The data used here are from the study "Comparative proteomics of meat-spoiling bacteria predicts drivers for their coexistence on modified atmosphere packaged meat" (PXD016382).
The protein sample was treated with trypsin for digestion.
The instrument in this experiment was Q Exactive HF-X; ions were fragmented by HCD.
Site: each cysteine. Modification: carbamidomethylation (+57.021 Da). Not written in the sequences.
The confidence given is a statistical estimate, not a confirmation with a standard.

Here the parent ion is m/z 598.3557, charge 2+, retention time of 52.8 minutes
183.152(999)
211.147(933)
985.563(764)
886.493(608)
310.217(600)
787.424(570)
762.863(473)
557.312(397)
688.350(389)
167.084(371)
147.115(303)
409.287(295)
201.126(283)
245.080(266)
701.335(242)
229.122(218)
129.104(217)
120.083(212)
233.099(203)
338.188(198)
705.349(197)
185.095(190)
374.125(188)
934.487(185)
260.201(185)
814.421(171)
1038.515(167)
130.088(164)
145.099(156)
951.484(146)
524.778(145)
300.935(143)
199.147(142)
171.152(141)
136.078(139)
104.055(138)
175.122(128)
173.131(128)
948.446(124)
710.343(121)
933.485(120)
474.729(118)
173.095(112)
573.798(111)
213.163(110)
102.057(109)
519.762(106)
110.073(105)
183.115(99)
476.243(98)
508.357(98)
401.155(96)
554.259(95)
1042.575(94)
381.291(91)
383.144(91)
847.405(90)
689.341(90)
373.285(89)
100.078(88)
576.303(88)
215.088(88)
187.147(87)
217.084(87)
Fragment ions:
175.122: y1 +R
557.312: y5
688.350: y6 +M
787.424: y7 +V
886.493: y8 +V
985.563: y9 +V
211.147: b2 +PI
310.217: b3 +V
409.287: b4 +V
508.357: b5 +V
183.152: a2
381.291: a4
171.152: internal-VV-CO
199.147: internal-VV
201.126: internal-EV-CO
213.163: internal-IV
229.122: internal-EV
102.057: imm(E)
104.055: imm(M)
Proposed sequence: PIVVVMPEVGR
How sure: confident, 99%
Formula: C54H94N14O14S
Calculated monoisotopic mass: 1194.6795 Da
Share of listed intensity explained: 50%
Cleavages seen: 6 of 10
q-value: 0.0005
Measured neutral mass: 1194.697 Da